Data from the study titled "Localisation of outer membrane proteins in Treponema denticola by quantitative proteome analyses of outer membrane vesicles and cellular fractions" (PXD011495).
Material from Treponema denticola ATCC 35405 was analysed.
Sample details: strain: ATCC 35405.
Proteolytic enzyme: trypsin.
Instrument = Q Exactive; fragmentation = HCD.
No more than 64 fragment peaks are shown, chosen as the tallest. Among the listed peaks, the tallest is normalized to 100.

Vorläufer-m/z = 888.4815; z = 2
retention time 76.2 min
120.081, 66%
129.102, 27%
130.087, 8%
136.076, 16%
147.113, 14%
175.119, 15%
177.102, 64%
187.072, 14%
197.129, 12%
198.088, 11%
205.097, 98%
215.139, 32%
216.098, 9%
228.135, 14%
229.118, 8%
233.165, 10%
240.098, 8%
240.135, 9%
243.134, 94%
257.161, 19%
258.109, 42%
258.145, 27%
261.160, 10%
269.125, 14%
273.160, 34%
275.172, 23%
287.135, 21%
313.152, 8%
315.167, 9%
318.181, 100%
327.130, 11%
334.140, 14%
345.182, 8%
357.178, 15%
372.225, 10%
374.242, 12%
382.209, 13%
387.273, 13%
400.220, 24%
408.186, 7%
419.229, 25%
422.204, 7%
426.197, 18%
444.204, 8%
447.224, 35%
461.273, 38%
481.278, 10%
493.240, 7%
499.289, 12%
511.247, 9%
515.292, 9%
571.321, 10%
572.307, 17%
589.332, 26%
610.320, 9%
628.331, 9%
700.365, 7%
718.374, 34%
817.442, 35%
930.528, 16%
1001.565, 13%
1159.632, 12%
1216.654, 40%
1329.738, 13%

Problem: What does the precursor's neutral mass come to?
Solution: The m/z less the proton mass (1.00728), all multiplied by 2, is 1774.948 Da.

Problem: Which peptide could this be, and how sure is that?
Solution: GFLEIGGTAIVEQSVQK
Estimated probability: 0.99

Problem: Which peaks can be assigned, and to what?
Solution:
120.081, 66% immonium F
129.102, 27% y(1)-H2O
130.087, 8% y(1)-NH3
136.076, 16% ?
147.113, 14% y(1)
175.119, 15% ?
177.102, 64% a(2)
187.072, 14% ?
197.129, 12% ?
198.088, 11% int QS-H2O
205.097, 98% b(2)
215.139, 32% int LE-CO
216.098, 9% int QS
228.135, 14% int VQ
229.118, 8% int VE
233.165, 10% int FL-CO
240.098, 8% int EQ-H2O
240.135, 9% ?
243.134, 94% int LE
257.161, 19% y(2)-H2O
258.109, 42% int EQ
258.145, 27% y(2)-NH3
261.160, 10% int FL
269.125, 14% ?
273.160, 34% ?
275.172, 23% y(2)
287.135, 21% int GGTA
313.152, 8% ?
315.167, 9% int QSV
318.181, 100% b(3)
327.130, 11% ?
334.140, 14% ?
345.182, 8% ?
357.178, 15% int VEQ
372.225, 10% ?
374.242, 12% y(3)
382.209, 13% ?
387.273, 13% ?
400.220, 24% ?
408.186, 7% ?
419.229, 25% a(4)
422.204, 7% ?
426.197, 18% ?
444.204, 8% ?
447.224, 35% b(4)
461.273, 38% y(4)
481.278, 10% ?
493.240, 7% ?
499.289, 12% ?
511.247, 9% ?
515.292, 9% ?
571.321, 10% y(5)-H2O
572.307, 17% y(5)-NH3
589.332, 26% y(5)
610.320, 9% ?
628.331, 9% ?
700.365, 7% y(6)-H2O
718.374, 34% y(6)
817.442, 35% y(7)
930.528, 16% y(8)
1001.565, 13% y(9)
1159.632, 12% y(11)
1216.654, 40% y(12)
1329.738, 13% y(13)